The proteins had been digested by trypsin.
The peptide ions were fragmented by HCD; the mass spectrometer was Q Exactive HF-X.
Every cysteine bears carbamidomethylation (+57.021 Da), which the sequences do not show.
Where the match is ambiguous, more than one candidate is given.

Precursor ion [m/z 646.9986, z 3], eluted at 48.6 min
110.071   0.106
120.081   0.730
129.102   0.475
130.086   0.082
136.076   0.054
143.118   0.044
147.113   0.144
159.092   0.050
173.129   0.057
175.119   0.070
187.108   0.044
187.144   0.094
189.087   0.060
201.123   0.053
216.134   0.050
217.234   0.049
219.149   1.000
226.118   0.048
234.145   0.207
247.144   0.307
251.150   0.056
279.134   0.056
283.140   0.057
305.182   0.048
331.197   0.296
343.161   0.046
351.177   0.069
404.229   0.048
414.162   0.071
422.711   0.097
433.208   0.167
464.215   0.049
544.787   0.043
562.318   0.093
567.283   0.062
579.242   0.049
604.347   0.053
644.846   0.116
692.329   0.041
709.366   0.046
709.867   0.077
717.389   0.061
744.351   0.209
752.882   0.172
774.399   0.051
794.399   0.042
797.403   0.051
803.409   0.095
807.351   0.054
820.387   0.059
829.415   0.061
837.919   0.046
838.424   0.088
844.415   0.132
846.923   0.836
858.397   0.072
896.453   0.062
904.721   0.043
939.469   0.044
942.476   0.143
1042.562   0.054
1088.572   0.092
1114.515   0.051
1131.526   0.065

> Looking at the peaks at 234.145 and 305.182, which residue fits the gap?
gap=71.037; residue=alanine (A); residue mass=71.037

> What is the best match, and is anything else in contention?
{"FVSTSETVSARPDLGSASK": 0.99}

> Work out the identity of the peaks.
219.149 (a2+), 846.923 (y17++), 120.081 (imm. F), 129.102 (y1-H2O+), 247.144 (b2+), 234.145 (y2+), 752.882 (y15++), 147.113 (y1+), 844.415 (b17-H2O++), 644.846 (y13++), 803.409 (y16++), 562.318 (y6+), 1088.572 (y11+), 838.424 (y17-H2O++ 13C), 130.086 (y1-NH3+), 709.867 (y14++ 13C), 896.453 (y18++), 189.087 (int. ST), 173.129 (int. TV-CO), 201.123 (int. TV), 774.399 (y8+), 216.134 (y2-H2O+), 305.182 (y3+), 709.366 (y14++), 837.919 (y17-H2O++), 187.108 (int. VS), 544.787 (y11++), 794.399 (y16-H2O++)